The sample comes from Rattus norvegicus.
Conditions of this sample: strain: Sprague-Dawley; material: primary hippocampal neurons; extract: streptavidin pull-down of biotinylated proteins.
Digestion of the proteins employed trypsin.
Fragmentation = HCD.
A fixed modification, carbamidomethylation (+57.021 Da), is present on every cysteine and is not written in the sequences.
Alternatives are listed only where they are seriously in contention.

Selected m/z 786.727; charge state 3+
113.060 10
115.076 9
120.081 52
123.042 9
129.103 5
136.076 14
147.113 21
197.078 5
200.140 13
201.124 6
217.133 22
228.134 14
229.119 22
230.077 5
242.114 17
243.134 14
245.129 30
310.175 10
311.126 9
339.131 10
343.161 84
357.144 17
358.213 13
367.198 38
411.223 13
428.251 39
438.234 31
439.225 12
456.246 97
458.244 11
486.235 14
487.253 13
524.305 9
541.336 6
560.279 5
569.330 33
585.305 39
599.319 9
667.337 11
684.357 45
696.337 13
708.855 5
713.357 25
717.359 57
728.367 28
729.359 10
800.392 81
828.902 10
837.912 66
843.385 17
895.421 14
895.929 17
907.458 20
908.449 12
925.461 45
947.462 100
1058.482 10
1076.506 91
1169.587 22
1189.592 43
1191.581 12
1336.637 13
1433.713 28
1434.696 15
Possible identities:
1. IDNLIDPGSPFLEFSQFAGYK	very strong, 99%
Modified residues: none
Formula: C111H160N24O33
Share of listed intensity explained: 85%
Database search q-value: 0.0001
Labelled peaks: 147.113 -> y1; 310.175 -> y2; 367.198 -> y3; 438.234 -> y4; 585.305 -> y5; 713.357 -> y6; 800.392 -> y7; 947.462 -> y8; 1076.506 -> y9; 1189.592 -> y10; 1433.713 -> y12; 717.359 -> y12 2+; 837.912 -> y15 2+; 895.421 -> y16 2+; 229.119 -> b2; 343.161 -> b3; 456.246 -> b4; 569.330 -> b5; 684.357 -> b6; 925.461 -> b9; 1169.587 -> b11; 129.103 -> y1-H2O; 696.337 -> y6-NH3; 828.902 -> y15-H2O 2+; 667.337 -> b6-NH3; 907.458 -> b9-H2O; 201.124 -> a2; 428.251 -> a4; 541.336 -> a5; 200.140 -> int NL-CO; 217.133 -> int PF-CO; 228.134 -> int NL; 230.077 -> int DN; 242.114 -> int PGS; 243.134 -> int LE; 245.129 -> int PF; 358.213 -> int PFL; 486.235 -> int PGSPF; 487.253 -> int PFLE; 599.319 -> int PGSPFL; 120.081 -> immonium F; 136.076 -> immonium Y; 895.929 -> y16 2+ iso1